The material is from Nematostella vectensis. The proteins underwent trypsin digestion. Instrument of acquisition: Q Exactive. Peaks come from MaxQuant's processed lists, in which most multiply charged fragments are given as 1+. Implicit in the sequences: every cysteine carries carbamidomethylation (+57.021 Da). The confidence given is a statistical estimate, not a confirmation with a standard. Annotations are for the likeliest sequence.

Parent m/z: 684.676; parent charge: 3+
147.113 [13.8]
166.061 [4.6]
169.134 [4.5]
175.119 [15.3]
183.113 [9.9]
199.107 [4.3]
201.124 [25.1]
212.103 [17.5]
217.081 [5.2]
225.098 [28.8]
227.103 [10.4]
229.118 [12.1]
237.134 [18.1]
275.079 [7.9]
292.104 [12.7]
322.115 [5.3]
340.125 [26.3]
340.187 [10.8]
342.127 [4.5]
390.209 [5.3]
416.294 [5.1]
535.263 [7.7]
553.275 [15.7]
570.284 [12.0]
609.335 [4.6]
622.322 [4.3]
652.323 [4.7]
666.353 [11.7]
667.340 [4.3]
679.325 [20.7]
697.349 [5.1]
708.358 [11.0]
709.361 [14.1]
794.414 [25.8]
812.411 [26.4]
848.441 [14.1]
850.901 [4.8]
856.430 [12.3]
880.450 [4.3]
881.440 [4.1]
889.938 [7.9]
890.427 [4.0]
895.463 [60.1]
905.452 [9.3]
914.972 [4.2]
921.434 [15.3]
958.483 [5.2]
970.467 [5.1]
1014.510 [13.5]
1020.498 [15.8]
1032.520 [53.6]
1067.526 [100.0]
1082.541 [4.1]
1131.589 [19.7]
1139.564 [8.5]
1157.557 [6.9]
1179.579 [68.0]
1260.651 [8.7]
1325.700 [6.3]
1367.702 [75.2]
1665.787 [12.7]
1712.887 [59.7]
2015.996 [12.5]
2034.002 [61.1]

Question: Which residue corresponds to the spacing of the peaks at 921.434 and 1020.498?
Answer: The two peaks differ by 99.064; this matches valine (V), residue mass 99.068.

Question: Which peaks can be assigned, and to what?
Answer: y1 +R = 175.119, y4 +GTG = 390.209, y5 +Y = 553.275, y6 +I = 666.353, y7 +Q = 794.414, y8 +T = 895.463, y9 +H = 1032.520, y10 +V = 1131.589, y15 = 1712.887, b2 +HS = 225.098, b3 +D = 340.125, b8 = 921.434, b9 +V = 1020.498, b10 +H = 1157.557, y5-H2O = 535.263, y9-H2O = 1014.510, y15-NH3 2+ = 848.441, y16-H2O 2+ = 905.452, b3-H2O = 322.115, PE-CO internal = 199.107, EV-CO internal = 201.124, PE internal = 227.103, EV internal = 229.118, VH internal = 237.134, PEI internal = 340.187, DPE internal = 342.127

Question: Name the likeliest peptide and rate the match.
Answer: HSDPEILEVHTQIYGTGR 0.99